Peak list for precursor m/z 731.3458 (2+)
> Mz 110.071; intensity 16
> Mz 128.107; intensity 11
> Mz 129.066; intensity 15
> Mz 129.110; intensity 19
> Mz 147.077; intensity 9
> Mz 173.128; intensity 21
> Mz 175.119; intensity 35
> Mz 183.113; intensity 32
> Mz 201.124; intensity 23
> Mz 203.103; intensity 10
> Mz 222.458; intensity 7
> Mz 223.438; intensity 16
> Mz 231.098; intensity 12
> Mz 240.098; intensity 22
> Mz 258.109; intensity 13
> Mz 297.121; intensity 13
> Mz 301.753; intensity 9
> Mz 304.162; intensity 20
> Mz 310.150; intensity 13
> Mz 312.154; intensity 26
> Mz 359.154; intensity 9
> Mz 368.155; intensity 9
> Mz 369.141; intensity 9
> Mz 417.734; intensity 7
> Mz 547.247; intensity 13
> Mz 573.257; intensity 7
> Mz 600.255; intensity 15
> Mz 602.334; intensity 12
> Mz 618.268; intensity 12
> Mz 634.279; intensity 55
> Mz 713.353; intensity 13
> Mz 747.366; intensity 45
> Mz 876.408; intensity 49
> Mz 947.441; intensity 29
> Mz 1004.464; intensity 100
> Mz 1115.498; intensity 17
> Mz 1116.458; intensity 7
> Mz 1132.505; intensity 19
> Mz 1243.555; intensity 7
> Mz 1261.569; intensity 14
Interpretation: VTEQGAELSNEER
Estimated confidence: firm, 99%
Modifications: none
Formula: C58H96N18O26
Calculated mass: 1460.6743 Da
Precursor error: +1.9 ppm
Explained intensity: 72%
Cleavages seen: 9 of 12
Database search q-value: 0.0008
Termini: one end was not made by the enzyme
Stretches of unproven order: V1-T2, E3-Q4, N10-E11
Ion assignments: 129.07 is GA internal | 173.13 is a2+ | 175.12 is y1+ | 183.11 is b2-H2O+ | 201.12 is b2+ | 203.10 is TE-CO internal | 231.10 is TE internal | 240.10 is EQ-H2O internal | 258.11 is EQ internal | 304.16 is y2+ | 312.15 is b3-H2O+ | 359.15 is TEQ internal | 547.25 is y4+ | 634.28 is y5+ | 747.37 is y6+ | 876.41 is y7+ | 947.44 is y8+ | 1004.46 is y9+ | 1115.50 is y10-NH3+ | 1243.56 is y11-H2O+ | 1261.57 is y11+

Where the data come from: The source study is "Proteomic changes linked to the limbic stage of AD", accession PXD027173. Sampled organism(s): Homo sapiens. The sample: material: brain tissue, entorhinal cortex; clinical group: Alzheimer's disease (Braak stage III-IV); extract: NAS-d3 chemical acetylation, unenriched peptides (global proteome and acetylome). The enzyme used for digestion was trypsin. MS instrument: Q Exactive HF | fragmentation: HCD.